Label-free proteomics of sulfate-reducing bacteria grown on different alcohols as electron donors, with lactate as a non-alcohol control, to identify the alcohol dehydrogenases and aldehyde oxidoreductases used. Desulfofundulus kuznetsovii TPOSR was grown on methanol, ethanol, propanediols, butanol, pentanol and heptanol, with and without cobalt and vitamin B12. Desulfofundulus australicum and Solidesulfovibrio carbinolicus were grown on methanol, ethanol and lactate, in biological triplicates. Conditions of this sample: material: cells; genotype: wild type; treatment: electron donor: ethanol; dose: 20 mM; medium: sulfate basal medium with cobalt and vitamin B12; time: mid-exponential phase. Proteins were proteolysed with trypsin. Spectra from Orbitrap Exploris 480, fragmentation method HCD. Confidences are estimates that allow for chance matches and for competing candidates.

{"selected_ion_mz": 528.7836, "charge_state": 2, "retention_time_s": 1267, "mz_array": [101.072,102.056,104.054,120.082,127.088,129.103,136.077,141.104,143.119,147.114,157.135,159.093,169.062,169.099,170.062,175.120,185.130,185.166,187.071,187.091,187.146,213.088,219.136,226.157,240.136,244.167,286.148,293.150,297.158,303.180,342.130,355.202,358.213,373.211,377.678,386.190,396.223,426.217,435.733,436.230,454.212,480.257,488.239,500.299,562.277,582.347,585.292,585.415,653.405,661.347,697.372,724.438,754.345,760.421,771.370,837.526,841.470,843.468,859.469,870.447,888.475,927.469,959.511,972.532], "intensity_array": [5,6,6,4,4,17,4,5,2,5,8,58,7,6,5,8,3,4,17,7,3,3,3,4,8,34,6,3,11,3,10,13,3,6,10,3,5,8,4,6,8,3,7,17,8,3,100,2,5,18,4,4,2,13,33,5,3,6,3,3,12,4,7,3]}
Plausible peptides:
1) PAQVVSHYR, confident, 99%
Formula: C47H73N15O13
Calculated mass: 1055.5512 Da
Error: +1.3 ppm
Intensity explained: 19%
Backbone bonds with an ion: 6 of 8
From protein: Type I-E CRISPR-associated protein Cse1/CasA (casA, A0A4P6HI22)
Location: 358-366
Specificity: one end was not made by the enzyme
Peak assignments:
- Q immonium, 101.072
- Y immonium, 136.077
- a2+, 141.104
- b2+, 169.099
- y1+, 175.120
- b3+, 297.158
- b4+, 396.223
- y7-H2O++, 435.733
- y7-NH3++, 436.230
- y8++, 480.257
- y4+, 562.277
- y5+, 661.347
- y6+, 760.421
- y7+, 888.475
- y8+, 959.511